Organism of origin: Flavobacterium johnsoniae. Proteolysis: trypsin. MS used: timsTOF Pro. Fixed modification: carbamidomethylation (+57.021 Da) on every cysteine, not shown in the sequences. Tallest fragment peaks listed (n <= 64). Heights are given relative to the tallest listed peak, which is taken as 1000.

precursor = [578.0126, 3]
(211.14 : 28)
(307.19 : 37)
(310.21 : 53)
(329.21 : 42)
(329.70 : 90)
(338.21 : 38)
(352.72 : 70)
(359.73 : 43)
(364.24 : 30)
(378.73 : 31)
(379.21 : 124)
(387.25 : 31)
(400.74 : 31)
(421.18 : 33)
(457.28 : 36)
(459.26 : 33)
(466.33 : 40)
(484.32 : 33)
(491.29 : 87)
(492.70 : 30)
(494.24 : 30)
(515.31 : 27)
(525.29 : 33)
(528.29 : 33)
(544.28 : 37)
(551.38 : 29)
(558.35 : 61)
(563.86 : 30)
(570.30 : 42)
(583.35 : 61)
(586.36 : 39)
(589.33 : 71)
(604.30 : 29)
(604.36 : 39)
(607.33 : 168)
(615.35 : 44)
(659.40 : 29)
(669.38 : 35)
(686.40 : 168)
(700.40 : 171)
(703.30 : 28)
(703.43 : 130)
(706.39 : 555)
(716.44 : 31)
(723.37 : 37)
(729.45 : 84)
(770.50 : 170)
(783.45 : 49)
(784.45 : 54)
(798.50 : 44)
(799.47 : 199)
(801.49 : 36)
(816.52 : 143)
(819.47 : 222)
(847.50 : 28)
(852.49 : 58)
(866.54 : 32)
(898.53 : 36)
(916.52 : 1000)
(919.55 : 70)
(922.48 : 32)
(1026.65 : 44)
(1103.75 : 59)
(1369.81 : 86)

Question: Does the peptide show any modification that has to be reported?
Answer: None to report.

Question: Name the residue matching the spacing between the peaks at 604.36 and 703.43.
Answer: Delta = 99.07; match: valine (V) (residue mass 99.07).

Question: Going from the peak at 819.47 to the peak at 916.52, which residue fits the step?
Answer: With a residue mass of 97.05, proline (P) matches the gap of 97.05.

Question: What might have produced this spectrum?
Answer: QHKPIVIPIVIDGFR (near certain, 99%)

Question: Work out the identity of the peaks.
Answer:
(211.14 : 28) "?"
(307.19 : 37) "?"
(310.21 : 53) "int. PIV"
(329.21 : 42) "?"
(329.70 : 90) "?"
(338.21 : 38) "?"
(352.72 : 70) "?"
(359.73 : 43) "?"
(364.24 : 30) "?"
(378.73 : 31) "?"
(379.21 : 124) "y3"
(387.25 : 31) "?"
(400.74 : 31) "?"
(421.18 : 33) "?"
(457.28 : 36) "b8^2"
(459.26 : 33) "?"
(466.33 : 40) "?"
(484.32 : 33) "?"
(491.29 : 87) "?"
(492.70 : 30) "?"
(494.24 : 30) "y4"
(515.31 : 27) "y9^2"
(525.29 : 33) "?"
(528.29 : 33) "?"
(544.28 : 37) "?"
(551.38 : 29) "?"
(558.35 : 61) "?"
(563.86 : 30) "?"
(570.30 : 42) "?"
(583.35 : 61) "?"
(586.36 : 39) "b5-H2O"
(589.33 : 71) "?"
(604.30 : 29) "?"
(604.36 : 39) "b5"
(607.33 : 168) "y5"
(615.35 : 44) "?"
(659.40 : 29) "?"
(669.38 : 35) "?"
(686.40 : 168) "b6-NH3"
(700.40 : 171) "?"
(703.30 : 28) "?"
(703.43 : 130) "b6"
(706.39 : 555) "y6"
(716.44 : 31) "?"
(723.37 : 37) "?"
(729.45 : 84) "?"
(770.50 : 170) "?"
(783.45 : 49) "?"
(784.45 : 54) "?"
(798.50 : 44) "b7-H2O"
(799.47 : 199) "b7-NH3"
(801.49 : 36) "?"
(816.52 : 143) "b7"
(819.47 : 222) "y7"
(847.50 : 28) "?"
(852.49 : 58) "?"
(866.54 : 32) "?"
(898.53 : 36) "?"
(916.52 : 1000) "y8"
(919.55 : 70) "?"
(922.48 : 32) "?"
(1026.65 : 44) "b9"
(1103.75 : 59) "?"
(1369.81 : 86) "?"

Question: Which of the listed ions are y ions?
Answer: y3, y4, y5, y6, y7, y8 and y9.

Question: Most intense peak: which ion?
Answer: m/z 916.52 is assigned as y8, that is, the last 8 residues (PIVIDGFR), charge 1+.